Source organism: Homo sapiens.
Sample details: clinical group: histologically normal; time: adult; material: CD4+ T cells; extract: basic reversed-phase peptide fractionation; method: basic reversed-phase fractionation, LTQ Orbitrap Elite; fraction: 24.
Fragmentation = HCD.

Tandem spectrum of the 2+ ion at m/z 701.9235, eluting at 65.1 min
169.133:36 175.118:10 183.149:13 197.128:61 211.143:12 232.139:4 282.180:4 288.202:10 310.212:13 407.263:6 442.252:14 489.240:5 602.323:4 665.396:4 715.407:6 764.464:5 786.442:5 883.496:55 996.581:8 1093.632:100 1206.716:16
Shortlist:
  PVLPLPALIQEGR	99%
Cleavages seen: 10 of 12
Protein match: Sp110 nuclear body protein (SP110, Q9HB58)
Position in protein: 179-191
Precursor neutral mass: 1401.832 Da
Residues the ladder does not order: P1-V2, Q10-E11
Peak annotations:
169.133	a2
175.118	y1
183.149	int LP-CO
197.128	b2
211.143	int LP
232.139	y2
282.180	int LPA
310.212	b3
407.263	b4
442.252	y8(2+)
489.240	y4
602.323	y5
715.407	y6
786.442	y7
883.496	y8
996.581	y9
1093.632	y10
1206.716	y11